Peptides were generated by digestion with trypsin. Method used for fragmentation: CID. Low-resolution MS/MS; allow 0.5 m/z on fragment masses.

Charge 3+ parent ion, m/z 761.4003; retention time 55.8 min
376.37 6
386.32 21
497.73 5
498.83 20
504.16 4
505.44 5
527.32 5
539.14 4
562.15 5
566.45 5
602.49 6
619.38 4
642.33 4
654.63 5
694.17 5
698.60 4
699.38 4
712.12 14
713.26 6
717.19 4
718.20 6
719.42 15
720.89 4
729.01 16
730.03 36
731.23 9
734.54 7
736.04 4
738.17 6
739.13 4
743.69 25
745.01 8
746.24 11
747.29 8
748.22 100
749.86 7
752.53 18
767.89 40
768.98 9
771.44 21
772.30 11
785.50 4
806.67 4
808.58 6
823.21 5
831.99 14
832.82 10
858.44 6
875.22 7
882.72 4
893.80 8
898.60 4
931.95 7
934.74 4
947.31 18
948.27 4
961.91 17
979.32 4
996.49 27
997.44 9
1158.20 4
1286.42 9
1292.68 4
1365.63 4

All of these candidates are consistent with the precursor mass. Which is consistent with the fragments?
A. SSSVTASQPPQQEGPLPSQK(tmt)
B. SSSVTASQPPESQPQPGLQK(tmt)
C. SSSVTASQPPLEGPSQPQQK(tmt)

Best fit: B

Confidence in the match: 99%
Assigned peaks:
  376.37 y1
  504.16 y2
  771.44 y5
  386.32 y5^2+
  996.49 y7
  498.83 y7^2+
  719.42 y11^2+
  767.89 y12^2+
  831.99 y13^2+
  961.91 y16^2+
  748.22 b8
  1286.42 b13
  772.30 y5 isotope
  997.44 y7 isotope